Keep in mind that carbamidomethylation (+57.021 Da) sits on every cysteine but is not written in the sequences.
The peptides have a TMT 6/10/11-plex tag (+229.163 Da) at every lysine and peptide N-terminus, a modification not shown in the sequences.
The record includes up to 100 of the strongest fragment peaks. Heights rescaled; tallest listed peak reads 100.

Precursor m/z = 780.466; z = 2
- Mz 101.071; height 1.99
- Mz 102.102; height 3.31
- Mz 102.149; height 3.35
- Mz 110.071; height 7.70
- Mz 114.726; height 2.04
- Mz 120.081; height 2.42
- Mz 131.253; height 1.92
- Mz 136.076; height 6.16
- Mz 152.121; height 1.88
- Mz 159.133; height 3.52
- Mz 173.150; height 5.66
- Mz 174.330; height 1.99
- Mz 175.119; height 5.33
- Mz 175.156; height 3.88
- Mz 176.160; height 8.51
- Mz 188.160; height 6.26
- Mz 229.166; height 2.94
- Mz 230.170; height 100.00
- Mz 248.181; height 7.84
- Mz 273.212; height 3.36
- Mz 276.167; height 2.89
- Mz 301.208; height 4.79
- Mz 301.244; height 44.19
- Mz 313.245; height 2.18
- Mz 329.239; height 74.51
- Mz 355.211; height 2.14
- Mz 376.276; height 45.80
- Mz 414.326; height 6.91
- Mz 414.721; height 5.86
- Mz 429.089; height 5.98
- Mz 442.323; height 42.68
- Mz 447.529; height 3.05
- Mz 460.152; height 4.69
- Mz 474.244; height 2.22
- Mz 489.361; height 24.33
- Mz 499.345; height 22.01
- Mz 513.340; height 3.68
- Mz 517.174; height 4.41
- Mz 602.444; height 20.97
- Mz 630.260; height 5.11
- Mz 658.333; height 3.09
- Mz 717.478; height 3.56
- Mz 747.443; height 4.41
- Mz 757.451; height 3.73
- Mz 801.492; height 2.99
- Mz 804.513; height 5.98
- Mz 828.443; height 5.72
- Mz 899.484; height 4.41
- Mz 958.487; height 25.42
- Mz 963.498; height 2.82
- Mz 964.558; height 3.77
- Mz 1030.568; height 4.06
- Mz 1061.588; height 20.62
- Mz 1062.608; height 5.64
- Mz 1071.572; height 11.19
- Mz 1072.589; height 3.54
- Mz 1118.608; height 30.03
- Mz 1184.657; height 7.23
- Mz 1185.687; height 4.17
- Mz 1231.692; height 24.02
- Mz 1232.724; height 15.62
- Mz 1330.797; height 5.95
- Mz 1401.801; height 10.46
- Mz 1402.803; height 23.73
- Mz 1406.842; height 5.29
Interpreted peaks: y1 376.276 | y2 489.361 | y3 602.444 | y4 717.478 | y7 1061.588 | y8 1118.608 | y9 1231.692 | b1 329.239 | b2 442.323 | b3 499.345 | b7 958.487 | b8 1071.572 | b9 1184.657 | a1 301.244 | a2 414.326 | int PCSD 460.152 | whole tag 230.170
Leading candidate: VLGPCSDILK (very high)
PTMs: only the fixed ones; Elemental formula: C64[13C]8H124N14[15N]2O19S; Share of listed intensity explained: 68%; Backbone bonds with an ion: 7 of 9; Order not fixed by the main ion series: P4-S6

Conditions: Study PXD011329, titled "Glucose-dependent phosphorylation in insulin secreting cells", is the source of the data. Sample origin: Rattus norvegicus. Conditions of this sample: strain: INS-1E; material: cell lysate; medium: Krebs-Ringer bicarbonate HEPES buffer; multiplexed conditions: high glucose 16.7 mM and low glucose 2.5 mM at 5, 30 and 60 min. enzyme=trypsin. Tandem mass spectra were obtained on LTQ Orbitrap Elite.